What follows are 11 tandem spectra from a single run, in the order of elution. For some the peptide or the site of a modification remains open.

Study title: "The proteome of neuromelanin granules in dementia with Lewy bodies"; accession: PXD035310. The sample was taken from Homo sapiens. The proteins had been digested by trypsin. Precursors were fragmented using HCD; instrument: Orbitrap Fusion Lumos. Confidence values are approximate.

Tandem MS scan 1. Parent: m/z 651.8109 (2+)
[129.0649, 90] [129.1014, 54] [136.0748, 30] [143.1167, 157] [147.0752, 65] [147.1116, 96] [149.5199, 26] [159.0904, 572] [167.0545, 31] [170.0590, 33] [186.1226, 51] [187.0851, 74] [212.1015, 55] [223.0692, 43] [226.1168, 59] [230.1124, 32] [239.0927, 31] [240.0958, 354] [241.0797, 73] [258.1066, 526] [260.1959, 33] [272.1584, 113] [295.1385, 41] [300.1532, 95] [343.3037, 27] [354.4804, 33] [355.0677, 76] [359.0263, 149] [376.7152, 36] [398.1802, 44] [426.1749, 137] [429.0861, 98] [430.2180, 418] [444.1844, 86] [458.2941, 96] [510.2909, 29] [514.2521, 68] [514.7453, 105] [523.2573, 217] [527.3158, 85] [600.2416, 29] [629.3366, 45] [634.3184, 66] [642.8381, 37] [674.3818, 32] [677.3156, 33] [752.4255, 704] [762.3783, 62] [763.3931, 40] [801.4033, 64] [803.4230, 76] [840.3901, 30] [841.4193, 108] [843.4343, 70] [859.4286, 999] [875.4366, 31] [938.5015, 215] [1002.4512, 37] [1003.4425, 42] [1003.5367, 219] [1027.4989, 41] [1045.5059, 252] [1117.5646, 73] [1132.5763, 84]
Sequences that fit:
1) EQWPQC(cam)P(ox)TIK - moderate
Identified fragments: 129.1014 [y1-H2O+] | 147.1116 [y1+] | 159.0904 [immonium W] | 226.1168 [internal PQ] | 230.1124 [a2+] | 240.0958 [b2-H2O+] | 241.0797 [b2-NH3+] | 258.1066 [b2+] | 260.1959 [y2+] | 426.1749 [b3-H2O+] | 430.2180 [y7++] | 444.1844 [b3+] | 514.2521 [y8-H2O++] | 514.7453 [y8-NH3++] | 523.2573 [y8++] | 600.2416 [internal PQC(cam)P(ox)T] | 634.3184 [y5+] | 762.3783 [y6+] | 841.4193 [y7-H2O+] | 859.4286 [y7+] | 1027.4989 [y8-H2O+] | 1045.5059 [y8+]

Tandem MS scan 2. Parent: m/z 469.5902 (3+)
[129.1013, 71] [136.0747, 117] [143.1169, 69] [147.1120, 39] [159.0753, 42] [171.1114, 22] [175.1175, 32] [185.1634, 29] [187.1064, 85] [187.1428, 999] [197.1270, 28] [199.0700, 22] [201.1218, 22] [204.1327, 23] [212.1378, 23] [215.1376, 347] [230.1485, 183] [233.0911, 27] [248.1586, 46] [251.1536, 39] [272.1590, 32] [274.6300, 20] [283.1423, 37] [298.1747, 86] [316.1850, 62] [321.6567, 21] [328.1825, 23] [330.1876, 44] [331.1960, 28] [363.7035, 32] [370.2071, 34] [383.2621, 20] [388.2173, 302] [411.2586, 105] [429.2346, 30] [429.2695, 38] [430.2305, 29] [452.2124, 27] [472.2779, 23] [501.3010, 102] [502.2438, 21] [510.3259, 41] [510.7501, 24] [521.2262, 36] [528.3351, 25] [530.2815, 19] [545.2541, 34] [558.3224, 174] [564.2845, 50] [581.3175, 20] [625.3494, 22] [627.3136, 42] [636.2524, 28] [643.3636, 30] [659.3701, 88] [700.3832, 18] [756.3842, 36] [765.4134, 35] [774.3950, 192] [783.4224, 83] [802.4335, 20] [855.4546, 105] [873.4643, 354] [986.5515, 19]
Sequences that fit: no peptide assigned

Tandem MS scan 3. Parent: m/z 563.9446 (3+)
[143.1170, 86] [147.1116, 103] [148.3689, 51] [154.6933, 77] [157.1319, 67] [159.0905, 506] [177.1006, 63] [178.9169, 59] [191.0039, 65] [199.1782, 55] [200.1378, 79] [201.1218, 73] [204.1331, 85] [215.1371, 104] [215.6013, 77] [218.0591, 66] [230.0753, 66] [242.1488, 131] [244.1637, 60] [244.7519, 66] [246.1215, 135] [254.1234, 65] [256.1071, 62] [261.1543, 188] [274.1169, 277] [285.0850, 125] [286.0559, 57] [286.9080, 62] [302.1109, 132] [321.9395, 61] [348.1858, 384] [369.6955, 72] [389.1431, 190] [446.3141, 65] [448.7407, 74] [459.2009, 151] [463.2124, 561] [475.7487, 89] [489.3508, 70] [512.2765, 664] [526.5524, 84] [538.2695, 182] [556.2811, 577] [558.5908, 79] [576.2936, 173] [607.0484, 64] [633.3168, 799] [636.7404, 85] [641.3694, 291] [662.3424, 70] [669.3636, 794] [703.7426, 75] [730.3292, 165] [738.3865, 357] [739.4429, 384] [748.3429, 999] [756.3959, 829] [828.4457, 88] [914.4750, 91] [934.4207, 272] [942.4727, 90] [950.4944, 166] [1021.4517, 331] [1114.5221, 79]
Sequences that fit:
1) NRPTSISWDGLDSGK(cam) - moderate
Identified fragments: 159.0905 [immonium W] | 201.1218 [internal SI] | 204.1331 [y1+] | 246.1215 [internal SW-CO] | 254.1234 [b2-NH3+] | 256.1071 [internal SW-H2O] | 261.1543 [y2+] | 274.1169 [internal SW] | 302.1109 [internal WD] | 348.1858 [y3+] | 369.6955 [b7-H2O++] | 389.1431 [internal SWD] | 459.2009 [y8-NH3++] | 463.2124 [y4+] | 538.2695 [b5-H2O+] | 556.2811 [b5+] | 576.2936 [y5+] | 633.3168 [y6+] | 641.3694 [a6+] | 669.3636 [b6+] | 730.3292 [y7-H2O+] | 738.3865 [b7-H2O+] | 748.3429 [y7+] | 756.3959 [b7+] | 914.4750 [a8+] | 934.4207 [y8+] | 942.4727 [b8+] | 1021.4517 [y9+] | 1114.5221 [b10+]

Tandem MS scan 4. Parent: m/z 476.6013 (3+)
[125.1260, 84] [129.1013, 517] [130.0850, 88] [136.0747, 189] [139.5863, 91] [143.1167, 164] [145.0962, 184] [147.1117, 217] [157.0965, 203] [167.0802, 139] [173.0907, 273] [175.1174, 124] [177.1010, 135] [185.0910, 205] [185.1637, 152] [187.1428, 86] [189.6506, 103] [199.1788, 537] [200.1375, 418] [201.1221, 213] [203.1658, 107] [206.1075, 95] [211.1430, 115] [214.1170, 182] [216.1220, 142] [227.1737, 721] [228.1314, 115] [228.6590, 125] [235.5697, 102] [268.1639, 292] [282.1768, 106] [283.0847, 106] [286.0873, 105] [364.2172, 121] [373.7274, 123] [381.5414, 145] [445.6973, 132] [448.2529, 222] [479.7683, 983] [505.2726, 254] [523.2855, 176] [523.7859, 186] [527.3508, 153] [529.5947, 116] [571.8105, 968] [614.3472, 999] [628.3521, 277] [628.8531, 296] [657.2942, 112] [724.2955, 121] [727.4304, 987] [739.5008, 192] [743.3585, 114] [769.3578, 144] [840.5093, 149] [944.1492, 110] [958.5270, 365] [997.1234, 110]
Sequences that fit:
1) ATLPSPDK(cam)LPGFK - weak
2) ATLPSPD(cam)KLPGFK - very weak
The peaks do not settle the modification site.
Identified fragments under the best match: 129.1013 [y1-H2O+] | 130.0850 [y1-NH3+] | 145.0962 [a2+] | 147.1117 [y1+] | 173.0907 [b2+] | 268.1639 [b3-H2O+] | 373.7274 [y6++] | 381.5414 [y10+++] | 448.2529 [y4+] | 479.7683 [y8++] | 523.2855 [y9++] | 523.7859 [y9++ M+1] | 571.8105 [y10++] | 628.3521 [y11++] | 628.8531 [y11++ M+1] | 958.5270 [y8+]

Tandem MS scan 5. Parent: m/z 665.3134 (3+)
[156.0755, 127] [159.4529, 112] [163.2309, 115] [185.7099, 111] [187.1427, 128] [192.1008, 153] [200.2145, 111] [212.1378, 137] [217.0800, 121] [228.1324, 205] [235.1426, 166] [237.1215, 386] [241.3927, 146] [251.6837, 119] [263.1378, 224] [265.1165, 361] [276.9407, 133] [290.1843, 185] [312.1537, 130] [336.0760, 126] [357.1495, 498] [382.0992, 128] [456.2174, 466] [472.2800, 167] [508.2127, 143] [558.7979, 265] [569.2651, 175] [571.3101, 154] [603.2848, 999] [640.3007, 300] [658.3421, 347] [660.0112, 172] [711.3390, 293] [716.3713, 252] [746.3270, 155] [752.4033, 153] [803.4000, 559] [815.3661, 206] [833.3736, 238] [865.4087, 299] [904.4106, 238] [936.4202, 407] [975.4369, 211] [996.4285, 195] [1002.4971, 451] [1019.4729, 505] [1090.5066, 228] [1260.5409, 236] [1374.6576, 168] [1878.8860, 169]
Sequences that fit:
1) YTPSGQAGAAASESLFVSNH - very strong
Taxon: Homo sapiens
Identified fragments: 156.0755 [y1+] | 217.0800 [internal SE] | 237.1215 [a2+] | 265.1165 [b2+] | 357.1495 [y3+] | 456.2174 [y4+] | 603.2848 [y5+] | 716.3713 [y6+] | 803.4000 [y7+] | 815.3661 [b9-H2O+] | 833.3736 [b9+] | 865.4087 [y18++] | 904.4106 [b10+] | 1019.4729 [y9+] | 1090.5066 [y10+] | 1260.5409 [b14-H2O+]

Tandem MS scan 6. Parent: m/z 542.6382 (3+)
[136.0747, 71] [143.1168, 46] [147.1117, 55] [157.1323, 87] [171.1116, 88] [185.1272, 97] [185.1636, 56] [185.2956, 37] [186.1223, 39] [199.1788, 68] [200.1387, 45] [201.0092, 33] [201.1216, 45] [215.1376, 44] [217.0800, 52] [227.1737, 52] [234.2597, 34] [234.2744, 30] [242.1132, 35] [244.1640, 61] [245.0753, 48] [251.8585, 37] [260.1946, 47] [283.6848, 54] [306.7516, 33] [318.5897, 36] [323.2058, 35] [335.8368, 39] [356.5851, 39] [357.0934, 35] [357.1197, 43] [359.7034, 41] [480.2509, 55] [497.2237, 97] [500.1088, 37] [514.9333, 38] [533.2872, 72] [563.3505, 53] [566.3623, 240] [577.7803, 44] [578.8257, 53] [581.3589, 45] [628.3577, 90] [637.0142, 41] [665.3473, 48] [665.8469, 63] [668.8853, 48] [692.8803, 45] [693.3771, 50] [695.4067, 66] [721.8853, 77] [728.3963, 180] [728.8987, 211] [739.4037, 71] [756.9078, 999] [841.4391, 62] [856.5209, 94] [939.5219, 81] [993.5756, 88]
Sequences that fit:
1) IGAEVYHNLK(fo)NVIK - moderate
2) IGAEVYHNLKNVIK(fo) - very weak
The peaks do not settle the modification site.
Taxon: Homo sapiens
Identified fragments under the best match: 136.0747 [immonium Y] | 143.1168 [a2+] | 147.1117 [y1+] | 171.1116 [b2+] | 260.1946 [y2+] | 578.8257 [y9++] | 628.3577 [y10++] | 692.8803 [y11++] | 693.3771 [y11++ M+1] | 728.3963 [y12++] | 728.8987 [y12++ M+1] | 756.9078 [y13++] | 856.5209 [y7+] | 993.5756 [y8+]

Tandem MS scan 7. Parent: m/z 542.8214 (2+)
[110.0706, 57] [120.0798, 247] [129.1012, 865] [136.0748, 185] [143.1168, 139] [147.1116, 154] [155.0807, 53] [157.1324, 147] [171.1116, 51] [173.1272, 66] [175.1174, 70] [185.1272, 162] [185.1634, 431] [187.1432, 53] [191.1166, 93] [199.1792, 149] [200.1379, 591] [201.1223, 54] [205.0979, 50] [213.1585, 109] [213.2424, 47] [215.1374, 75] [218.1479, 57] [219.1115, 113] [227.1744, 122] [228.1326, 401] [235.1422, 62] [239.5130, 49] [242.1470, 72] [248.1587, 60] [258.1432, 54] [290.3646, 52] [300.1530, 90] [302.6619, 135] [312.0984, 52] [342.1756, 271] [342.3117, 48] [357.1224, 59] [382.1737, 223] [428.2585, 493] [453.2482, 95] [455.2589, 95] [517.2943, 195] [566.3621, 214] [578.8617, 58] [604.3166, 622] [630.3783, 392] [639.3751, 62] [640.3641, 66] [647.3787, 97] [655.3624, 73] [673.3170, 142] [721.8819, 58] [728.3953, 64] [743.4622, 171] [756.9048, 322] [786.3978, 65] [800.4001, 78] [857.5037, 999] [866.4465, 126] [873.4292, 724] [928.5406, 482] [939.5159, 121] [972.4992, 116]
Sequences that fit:
1) (cam)-VANIIAEVAK - moderate
Identified fragments: 129.1012 [a1+] | 143.1168 [internal VA-CO] | 147.1116 [y1+] | 157.1324 [internal IA-CO] | 171.1116 [internal VA] | 185.1272 [internal IA] | 199.1792 [internal II-CO] | 200.1379 [a2+] | 201.1223 [y2-NH3+] | 218.1479 [y2+] | 227.1744 [internal II] | 228.1326 [b2+] | 300.1530 [internal AEV] | 342.1756 [b3+] | 455.2589 [b4+] | 517.2943 [y5+] | 630.3783 [y6+] | 639.3751 [b6+] | 743.4622 [y7+] | 857.5037 [y8+] | 928.5406 [y9+]

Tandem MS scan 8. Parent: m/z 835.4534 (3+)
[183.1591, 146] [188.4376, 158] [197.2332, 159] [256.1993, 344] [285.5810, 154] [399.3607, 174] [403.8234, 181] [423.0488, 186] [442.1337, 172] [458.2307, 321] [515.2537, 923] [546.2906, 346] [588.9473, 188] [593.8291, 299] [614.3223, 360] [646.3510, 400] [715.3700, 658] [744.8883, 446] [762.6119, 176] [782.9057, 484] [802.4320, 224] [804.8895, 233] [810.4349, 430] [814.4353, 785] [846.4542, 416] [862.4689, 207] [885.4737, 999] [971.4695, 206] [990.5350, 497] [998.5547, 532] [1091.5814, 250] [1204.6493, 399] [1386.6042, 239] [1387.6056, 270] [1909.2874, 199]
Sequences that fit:
1) AVLAH(cam)VDVQTLSSQLAVTVGPGER - very weak
2) AVLAHVD(cam)VQTLSSQLAVTVGPGER - very weak
3) (cam)-AVLAHVDVQTLSSQLAVTVGPGER - very weak
The peaks do not settle the modification site.
Identified fragments under the best match: 256.1993 [a3+] | 458.2307 [y4+] | 515.2537 [y5+] | 546.2906 [b10++] | 593.8291 [b11-H2O++] | 614.3223 [y6+] | 646.3510 [b12++] | 715.3700 [y7+] | 744.8883 [b14-H2O++] | 810.4349 [b15++] | 814.4353 [y8+] | 862.4689 [b8+] | 885.4737 [y9+] | 990.5350 [b9+] | 998.5547 [y10+] | 1091.5814 [b10+] | 1204.6493 [b11+]

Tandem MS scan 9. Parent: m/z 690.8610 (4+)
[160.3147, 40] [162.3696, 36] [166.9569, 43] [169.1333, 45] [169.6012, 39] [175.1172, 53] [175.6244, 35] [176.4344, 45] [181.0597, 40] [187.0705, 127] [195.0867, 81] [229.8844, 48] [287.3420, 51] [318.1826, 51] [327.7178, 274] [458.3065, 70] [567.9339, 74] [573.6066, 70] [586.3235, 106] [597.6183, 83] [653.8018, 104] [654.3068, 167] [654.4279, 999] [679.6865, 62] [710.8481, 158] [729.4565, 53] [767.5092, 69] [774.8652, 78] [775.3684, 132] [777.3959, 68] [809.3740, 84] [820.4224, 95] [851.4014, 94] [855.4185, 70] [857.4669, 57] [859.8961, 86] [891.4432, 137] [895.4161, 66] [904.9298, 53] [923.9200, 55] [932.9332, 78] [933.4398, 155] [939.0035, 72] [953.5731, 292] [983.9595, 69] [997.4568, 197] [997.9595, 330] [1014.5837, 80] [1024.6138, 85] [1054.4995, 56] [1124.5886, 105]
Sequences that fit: not identified

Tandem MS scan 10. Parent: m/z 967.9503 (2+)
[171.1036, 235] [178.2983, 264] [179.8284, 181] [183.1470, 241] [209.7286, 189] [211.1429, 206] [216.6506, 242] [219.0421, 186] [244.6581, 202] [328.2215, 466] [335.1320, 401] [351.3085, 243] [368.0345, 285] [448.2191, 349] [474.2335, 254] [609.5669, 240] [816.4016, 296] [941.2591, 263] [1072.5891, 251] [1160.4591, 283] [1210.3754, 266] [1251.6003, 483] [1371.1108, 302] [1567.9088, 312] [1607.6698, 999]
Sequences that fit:
1) (cam)-YNLAIEEHC(cam)TFGDPIV - very weak
Identified fragments: 328.2215 [y3+] | 335.1320 [b2+] | 448.2191 [b3+] | 1607.6698 [b13+]

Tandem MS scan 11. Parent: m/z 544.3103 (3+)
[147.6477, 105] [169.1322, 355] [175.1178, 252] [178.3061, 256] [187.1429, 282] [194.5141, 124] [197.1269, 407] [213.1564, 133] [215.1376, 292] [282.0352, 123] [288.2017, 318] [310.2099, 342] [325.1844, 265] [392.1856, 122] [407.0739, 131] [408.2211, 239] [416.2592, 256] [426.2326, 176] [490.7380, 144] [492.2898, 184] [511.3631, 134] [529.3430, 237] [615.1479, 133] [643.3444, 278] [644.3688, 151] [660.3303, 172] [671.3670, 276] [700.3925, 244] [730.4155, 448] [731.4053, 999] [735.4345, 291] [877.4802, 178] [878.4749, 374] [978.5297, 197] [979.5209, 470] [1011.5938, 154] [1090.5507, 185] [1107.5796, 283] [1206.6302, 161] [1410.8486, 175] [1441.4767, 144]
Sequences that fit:
1) ITIPVQTFSN(deam)LQIR - very strong
Taxon: Homo sapiens
Identified fragments: 175.1178 [y1+] | 187.1429 [a2+] | 197.1269 [b2-H2O+] | 215.1376 [b2+] | 288.2017 [y2+] | 310.2099 [b3-H2O+] | 325.1844 [internal PVQ] | 416.2592 [y3+] | 426.2326 [internal PVQT] | 529.3430 [y4+] | 643.3444 [y11-H2O++] | 644.3688 [y5+] | 660.3303 [internal PVQTFS] | 731.4053 [y6+] | 735.4345 [b7-H2O+] | 878.4749 [y7+] | 979.5209 [y8+] | 1090.5507 [y9-NH3+] | 1107.5796 [y9+] | 1206.6302 [y10+]